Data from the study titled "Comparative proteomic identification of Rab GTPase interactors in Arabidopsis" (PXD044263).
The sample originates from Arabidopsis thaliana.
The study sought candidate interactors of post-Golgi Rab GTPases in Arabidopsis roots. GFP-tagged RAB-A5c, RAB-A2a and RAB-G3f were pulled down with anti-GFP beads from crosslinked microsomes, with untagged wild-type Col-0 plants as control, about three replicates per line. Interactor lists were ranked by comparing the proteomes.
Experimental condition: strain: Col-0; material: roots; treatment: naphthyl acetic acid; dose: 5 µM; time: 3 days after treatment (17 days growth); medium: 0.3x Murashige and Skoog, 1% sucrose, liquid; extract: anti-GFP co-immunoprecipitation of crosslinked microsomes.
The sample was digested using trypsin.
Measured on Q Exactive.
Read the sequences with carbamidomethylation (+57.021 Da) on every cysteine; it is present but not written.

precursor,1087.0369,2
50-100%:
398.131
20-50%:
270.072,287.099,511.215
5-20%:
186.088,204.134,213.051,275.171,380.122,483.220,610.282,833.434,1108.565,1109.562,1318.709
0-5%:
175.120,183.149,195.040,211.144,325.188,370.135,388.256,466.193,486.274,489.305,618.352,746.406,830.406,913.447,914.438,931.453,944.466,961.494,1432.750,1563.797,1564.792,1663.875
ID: DN[Ammonia-loss]GQIVMNPLFQSQETIAGK
Estimated probability: 70%
Observed mass: 2172.059 Da
Ions assigned:
m/z 183.149: int. PL-CO
m/z 186.088: int. GQ
m/z 195.040: b2-H2O
m/z 204.134: y2
m/z 211.144: int. PL
m/z 213.051: b2
m/z 270.072: b3
m/z 275.171: y3
m/z 325.188: int. NPL
m/z 370.135: a4
m/z 380.122: b4-H2O
m/z 388.256: y4
m/z 398.131: b4
m/z 483.220: a5
m/z 486.274: int. PLFQ
m/z 489.305: y5
m/z 511.215: b5
m/z 610.282: b6
m/z 618.352: y6
m/z 746.406: y7
m/z 833.434: y8
m/z 944.466: y9-NH3
m/z 961.494: y9
m/z 1108.565: y10
m/z 1109.562: y10 isotope
m/z 1318.709: y12
m/z 1432.750: y13
m/z 1563.797: y14
m/z 1564.792: y14 isotope